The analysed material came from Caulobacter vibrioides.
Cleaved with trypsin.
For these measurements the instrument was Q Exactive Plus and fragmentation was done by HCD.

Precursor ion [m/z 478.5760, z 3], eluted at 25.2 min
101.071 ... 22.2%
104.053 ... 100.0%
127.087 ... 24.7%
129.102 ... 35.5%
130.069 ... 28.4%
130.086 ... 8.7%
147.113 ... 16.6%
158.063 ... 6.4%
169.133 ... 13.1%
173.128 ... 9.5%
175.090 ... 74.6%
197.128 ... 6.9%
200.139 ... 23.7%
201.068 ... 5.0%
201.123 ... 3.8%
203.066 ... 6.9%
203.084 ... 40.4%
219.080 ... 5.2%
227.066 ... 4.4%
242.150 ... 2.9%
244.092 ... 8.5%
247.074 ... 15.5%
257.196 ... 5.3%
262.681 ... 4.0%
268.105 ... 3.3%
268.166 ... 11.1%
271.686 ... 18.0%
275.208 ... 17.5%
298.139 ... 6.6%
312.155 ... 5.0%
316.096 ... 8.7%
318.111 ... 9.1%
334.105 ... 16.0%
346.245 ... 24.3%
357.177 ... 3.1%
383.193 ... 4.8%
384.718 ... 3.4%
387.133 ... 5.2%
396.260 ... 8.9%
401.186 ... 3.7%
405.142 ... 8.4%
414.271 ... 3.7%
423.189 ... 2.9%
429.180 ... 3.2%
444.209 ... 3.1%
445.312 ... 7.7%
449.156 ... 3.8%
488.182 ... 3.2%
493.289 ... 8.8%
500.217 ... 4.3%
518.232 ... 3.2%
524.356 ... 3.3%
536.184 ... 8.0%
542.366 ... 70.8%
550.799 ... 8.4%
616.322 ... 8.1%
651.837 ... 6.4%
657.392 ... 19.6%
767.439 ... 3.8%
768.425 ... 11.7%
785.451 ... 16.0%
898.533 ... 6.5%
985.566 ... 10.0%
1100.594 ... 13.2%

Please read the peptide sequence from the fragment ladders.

For precursor m/z 478.5760 and charge 3+: neutral mass 1432.706 Da.

Series: y; read from: C-terminus; start: water plus a proton (19.018):
y1 147.113: +128.095 = K
y2 275.208: +128.095 = K
y3 346.245: +71.037 = A
y4 445.312: +99.067 = V
y5 542.366: +97.054 = P
y6 657.392: +115.026 = D
y7 785.451: +128.059 = Q
y8 898.533: +113.082 = L/I
y9 985.566: +87.033 = S
y10 1100.594: +115.028 = D
From the final y ion to the whole peptide (MH+): 333.12 = possibly M(+15.99) + W (order not shown)

The b-ion series, read from the N-terminus, with a start of 1.007 (one proton):
b2 203.084: +202.077 = possibly A + M, or D + S, or T + T (order not shown)
b4 449.156: +246.072 = possibly D + M (order not shown)
b5 536.184: +87.028 = S

Between the cleavages of b 203.084 and y 1100.594, by the precursor mass: 131.04 = M

So far the sequence reads [202.077 Da]MDSLQDPVAKK, with masses in place of the unread parts. Any L could be I.

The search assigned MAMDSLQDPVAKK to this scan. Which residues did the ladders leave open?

- MA: calculated 202.078, observed 202.077
The peptide's calculated mass is 1432.705 Da.

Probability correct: 0.99
Fragment matches: 147.113 y1+ | 275.208 y2+ | 346.245 y3+ | 445.312 y4+ | 542.366 y5+ | 271.686 y5++ | 657.392 y6+ | 785.451 y7+ | 898.533 y8+ | 985.566 y9+ | 493.289 y9++ | 1100.594 y10+ | 550.799 y10++ | 616.322 y11++ | 651.837 y12++ | 203.084 b2+ | 449.156 b4+ | 536.184 b5+ | 129.102 y1-H2O+ | 130.086 y1-NH3+ | 257.196 y2-H2O+ | 767.439 y7-H2O+ | 768.425 y7-NH3+ | 384.718 y7-NH3++ | 175.090 a2+ | 169.133 int(PV-CO) | 173.128 int(SL-CO) | 197.128 int(PV) | 200.139 int(AK) | 201.123 int(SL) | 203.066 int(DS) | 219.080 int(MD-CO) | 242.150 int(LQ) | 244.092 int(QD) | 247.074 int(MD) | 268.166 int(PVA) | 312.155 int(DPV) | 316.096 int(MDS-H2O) | 318.111 int(AMD) | 334.105 int(MDS) | 357.177 int(LQD) | 383.193 int(DPVA) | 396.260 int(PVAK) | 405.142 int(AMDS) | 444.209 int(DSLQ) | 101.071 imm. Q | 104.053 imm. M